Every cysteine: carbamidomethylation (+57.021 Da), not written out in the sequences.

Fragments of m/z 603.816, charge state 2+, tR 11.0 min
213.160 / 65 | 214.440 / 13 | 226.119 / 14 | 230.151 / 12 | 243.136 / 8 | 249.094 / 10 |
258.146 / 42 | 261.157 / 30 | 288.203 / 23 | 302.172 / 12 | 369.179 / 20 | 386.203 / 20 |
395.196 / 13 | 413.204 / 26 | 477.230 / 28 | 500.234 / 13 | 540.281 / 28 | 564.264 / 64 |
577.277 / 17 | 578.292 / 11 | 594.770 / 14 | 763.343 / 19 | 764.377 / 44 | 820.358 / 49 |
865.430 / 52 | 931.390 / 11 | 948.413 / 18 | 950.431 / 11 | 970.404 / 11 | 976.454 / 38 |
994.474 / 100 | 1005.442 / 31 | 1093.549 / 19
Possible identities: {"LVETK[Lactyl]SSENK": "leaning, 75%"}
Peak identities:
213.160 / 65 [b2+] | 214.440 / 13 [?] | 226.119 / 14 [?] | 230.151 / 12 [?] | 243.136 / 8 [?] | 249.094 / 10 [?] |
258.146 / 42 [?] | 261.157 / 30 [y2+] | 288.203 / 23 [?] | 302.172 / 12 [TK[Lactyl] internal] | 369.179 / 20 [?] | 386.203 / 20 [?] |
395.196 / 13 [?] | 413.204 / 26 [?] | 477.230 / 28 [y4+] | 500.234 / 13 [?] | 540.281 / 28 [?] | 564.264 / 64 [y5+] |
577.277 / 17 [?] | 578.292 / 11 [?] | 594.770 / 14 [?] | 763.343 / 19 [?] | 764.377 / 44 [y6+] | 820.358 / 49 [?] |
865.430 / 52 [y7+] | 931.390 / 11 [?] | 948.413 / 18 [?] | 950.431 / 11 [?] | 970.404 / 11 [?] | 976.454 / 38 [y8-H2O+] |
994.474 / 100 [y8+] | 1005.442 / 31 [?] | 1093.549 / 19 [y9+]

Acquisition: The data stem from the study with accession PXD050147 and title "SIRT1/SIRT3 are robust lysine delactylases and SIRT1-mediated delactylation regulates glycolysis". The biological material was derived from Homo sapiens. The study asks whether the sirtuins SIRT1 and SIRT3 remove lysine lactylation (Kla) and which proteins they target. Proteins from wild-type, SIRT1 knockout and SIRT3 knockout HepG2 cells were digested, and lactylated or acetylated peptides were enriched with pan-specific antibodies and quantified. Recorded for this sample: strain: HepG2; material: cells; health: hepatoblastoma; genotype: SIRT1 knockout; extract: lysine lactylation peptide enrichment (pan anti-Kla). enzyme=trypsin. Fragmentation: HCD; instrument: Q Exactive HF.